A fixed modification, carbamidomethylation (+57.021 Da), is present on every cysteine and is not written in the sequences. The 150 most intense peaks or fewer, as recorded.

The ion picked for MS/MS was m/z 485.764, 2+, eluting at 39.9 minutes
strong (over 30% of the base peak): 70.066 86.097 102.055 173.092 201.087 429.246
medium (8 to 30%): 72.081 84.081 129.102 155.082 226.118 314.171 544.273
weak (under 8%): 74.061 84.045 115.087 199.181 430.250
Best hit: AELLDPQGK - almost certain
Monoisotopic mass: 969.5131 Da
Explained intensity: 91%
Bond coverage: 4 of 8
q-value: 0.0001
From protein: Phosphoribosylformylglycinamidine synthase subunit PurS (purS, A0A147EN25)
Location: 12-20
Neutral mass: 969.513 Da
Residues the ladder does not order: A1-E2, P6-K9
What each peak is:
70.066: imm(P)
84.045: imm(E-H2O)
84.081: imm(K-NH3)
86.097: imm(L/I)
102.055: imm(E)
129.102: y(1)-H2O
173.092: a(2)
201.087: b(2)
226.118: int PQ
314.171: b(3)
429.246: y(4)
430.250: y(4) 13C
544.273: y(5)

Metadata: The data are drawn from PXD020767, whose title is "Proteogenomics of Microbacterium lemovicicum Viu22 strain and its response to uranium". Taxon: Microbacterium sp. LEw-1055. Experimental condition: strain: Viu22. The enzyme used for digestion was trypsin. Recorded on Q Exactive HF.